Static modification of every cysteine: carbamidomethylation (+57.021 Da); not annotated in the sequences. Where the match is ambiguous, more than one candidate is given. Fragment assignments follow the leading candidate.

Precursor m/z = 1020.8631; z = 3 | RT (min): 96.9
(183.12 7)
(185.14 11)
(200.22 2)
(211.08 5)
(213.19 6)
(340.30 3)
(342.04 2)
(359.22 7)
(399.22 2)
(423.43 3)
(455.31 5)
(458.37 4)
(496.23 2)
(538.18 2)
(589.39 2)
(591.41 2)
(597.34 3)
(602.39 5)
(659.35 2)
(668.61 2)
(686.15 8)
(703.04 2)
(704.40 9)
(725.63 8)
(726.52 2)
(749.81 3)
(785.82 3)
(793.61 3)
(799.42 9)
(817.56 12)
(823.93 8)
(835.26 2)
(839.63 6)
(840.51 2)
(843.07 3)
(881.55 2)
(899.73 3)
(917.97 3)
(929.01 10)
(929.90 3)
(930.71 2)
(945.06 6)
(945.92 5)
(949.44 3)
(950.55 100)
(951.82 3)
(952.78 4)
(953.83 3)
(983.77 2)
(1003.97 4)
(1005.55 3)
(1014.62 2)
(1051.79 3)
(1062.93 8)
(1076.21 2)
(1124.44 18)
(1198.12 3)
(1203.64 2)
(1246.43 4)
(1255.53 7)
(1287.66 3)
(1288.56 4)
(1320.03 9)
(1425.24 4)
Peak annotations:
359.22	y(3)
458.37	y(4)
725.63	y(7)
839.63	y(8)
952.78	y(9)
1051.79	y(10)
1124.44	y(21)^2+
1320.03	y(24)^2+
950.55	y(26)^3+
213.19	b(2)
423.43	b(4)
1005.55	b(18)^2+
185.14	a(2)
726.52	y(7) iso1
840.51	y(8) iso1
Leading candidate: IVPIEDM(+15.99)PFLEDGTHADIVLNPLGVPSR - 90%
Modifications: oxidation on M7
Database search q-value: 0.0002
Source protein: DNA-directed RNA polymerase subunit beta (rpoB, A9W8N8)
Protein positions: 1099-1126
Measured neutral mass: 3059.567 Da
Order taken from the database: I1-V2, P3-I4, E5-M7, P8-I18, P22-G24, P26-R28

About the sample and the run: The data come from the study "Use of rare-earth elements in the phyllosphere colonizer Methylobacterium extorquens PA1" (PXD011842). Biological source: Methylorubrum extorquens PA1. Recorded for this sample: strain: PA1; material: bacterial cells. Proteolysis: trypsin. Instrument: Orbitrap Fusion; fragmentation: HCD. Fragment masses are of low resolution, good to about 0.5 m/z.